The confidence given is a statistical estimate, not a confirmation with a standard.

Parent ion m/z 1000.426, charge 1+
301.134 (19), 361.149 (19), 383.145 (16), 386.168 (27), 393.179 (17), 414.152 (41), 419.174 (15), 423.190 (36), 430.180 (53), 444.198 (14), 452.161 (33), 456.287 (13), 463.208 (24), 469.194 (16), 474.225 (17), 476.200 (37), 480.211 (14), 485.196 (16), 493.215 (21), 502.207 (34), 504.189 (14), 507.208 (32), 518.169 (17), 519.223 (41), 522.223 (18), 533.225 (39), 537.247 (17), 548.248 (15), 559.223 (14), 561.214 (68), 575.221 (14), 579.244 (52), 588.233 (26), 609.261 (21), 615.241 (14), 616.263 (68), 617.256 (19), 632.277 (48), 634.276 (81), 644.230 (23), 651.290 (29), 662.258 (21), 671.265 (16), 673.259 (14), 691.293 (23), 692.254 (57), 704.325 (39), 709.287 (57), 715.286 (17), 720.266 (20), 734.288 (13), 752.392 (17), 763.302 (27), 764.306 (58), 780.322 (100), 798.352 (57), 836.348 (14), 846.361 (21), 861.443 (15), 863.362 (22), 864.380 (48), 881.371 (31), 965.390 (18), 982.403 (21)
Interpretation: AMFNGGMATT
Reliability: near certain
Runners-up: nothing close
Modified residues: none
Bonds covered: 8 of 9
Neutral mass: 999.419 Da
Stretches of unproven order: A1-M2
Peak assignments: y4 at 423.190 | y5 at 480.211 | y6 at 537.247 | y7 at 651.290 | y8 at 798.352 | b7 at 709.287 | b8 at 780.322 | b9 at 881.371 | y6-H2O at 519.223 | y7-NH3 at 634.276 | b5-NH3 at 504.189 | b6-NH3 at 561.214 | b7-H2O at 691.293 | b7-NH3 at 692.254 | b8-NH3 at 763.302 | b9-H2O at 863.362 | precursor-H2O at 982.403

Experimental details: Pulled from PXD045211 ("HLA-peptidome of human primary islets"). Origin (species): Homo sapiens. Digestion: none; peptides measured without protease treatment. The mass spectrometer was timsTOF SCP.